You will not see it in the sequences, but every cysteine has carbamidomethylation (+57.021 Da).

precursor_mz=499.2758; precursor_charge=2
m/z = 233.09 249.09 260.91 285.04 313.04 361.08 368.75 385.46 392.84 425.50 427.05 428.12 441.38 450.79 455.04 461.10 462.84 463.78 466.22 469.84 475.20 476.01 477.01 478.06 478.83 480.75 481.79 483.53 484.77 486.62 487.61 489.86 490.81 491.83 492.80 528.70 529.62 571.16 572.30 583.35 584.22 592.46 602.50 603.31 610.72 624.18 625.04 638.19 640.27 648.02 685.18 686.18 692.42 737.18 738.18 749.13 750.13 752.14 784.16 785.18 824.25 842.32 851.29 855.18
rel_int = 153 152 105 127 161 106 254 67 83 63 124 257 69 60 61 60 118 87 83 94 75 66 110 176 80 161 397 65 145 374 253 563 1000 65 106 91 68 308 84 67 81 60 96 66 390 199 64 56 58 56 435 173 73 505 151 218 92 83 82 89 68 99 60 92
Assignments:
- 361.08: y3
- 571.16: y5
- 685.18: y6
- 784.16: y7
- 392.84: y7++
- 855.18: y8
- 428.12: y8++
- 313.04: b4
- 427.05: b5
- 752.14: b8
- 285.04: a4
- 489.86: p-H2O++
- 572.30: y5 M+1
- 686.18: y6 M+1
Proposed sequence: AAAVNPLDAR, 99%
Mods: none | Mass error: +1.8 ppm | Bonds covered: 6 of 9 | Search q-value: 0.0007 | Source protein: Enoyl reductase (ER) domain-containing protein (KP509_03G028300, A0A8T2UYE3) | Residues whose order the peaks leave open: P6-L7, A9-R10

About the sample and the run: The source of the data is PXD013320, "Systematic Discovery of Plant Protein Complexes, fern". Material from Ceratopteris richardii was analysed. Frozen fronds powdered, extracted in Tris/NaCl/NP40 buffer, fractionated by SEC (BioSep SEC-s4000), SP3 bead digestion with trypsin, C18 desalting, Orbitrap Fusion data-dependent CID, 75 min gradient. Sample details: run type: fraction series; material: frond extract; extract: native extract, size exclusion chromatography. Digestion of the proteins employed trypsin. Acquired on Orbitrap Fusion. Expect fragment mass errors of up to 0.5 m/z.